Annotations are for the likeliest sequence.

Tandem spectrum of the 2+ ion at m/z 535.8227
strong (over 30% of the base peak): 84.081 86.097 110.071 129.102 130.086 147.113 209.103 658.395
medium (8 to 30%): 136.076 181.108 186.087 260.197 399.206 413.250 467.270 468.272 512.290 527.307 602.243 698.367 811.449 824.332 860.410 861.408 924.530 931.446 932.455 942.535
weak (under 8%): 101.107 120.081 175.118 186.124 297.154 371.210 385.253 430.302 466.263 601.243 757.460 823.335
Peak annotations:
147.113,y1 +K
260.197,y2 +I
430.302,y4 +GL
658.395,y6 +PM
757.460,y7 +V
942.535,y9 +GQ
186.124,b2 +KG
413.250,b4 +QV
698.367,b7 +PMG
811.449,b8 +L
924.530,b9 +I
129.102,y1-H2O
130.086,y1-NH3
297.154,b3-NH3
101.107,a1
385.253,a4
527.307,precursor-NH3^2+
399.206,int PMGL
512.290,int PMGLI
84.081,Imm-K-NH3
86.097,Imm-L/I
Peptide call: KGQVPMGLIK [99%]
PTMs: none
Elemental formula: C48H87N13O12S
Monoisotopic mass: 1069.6318 Da
Precursor error: -0.9 ppm
Matched intensity: 63%
Bonds covered: 8 of 9

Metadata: Sample from Maribacter sp. MAR_2009_72. Sample details: strain: MAR_2009_72 (DSM 29384); material: cells; medium: HaHa_100V with 0.3 g/L casamino acids; treatment: galactose; dose: 2 g/L; time: harvest at OD600 0.25. Cleavage enzyme: trypsin. Measured on Q Exactive HF (HCD).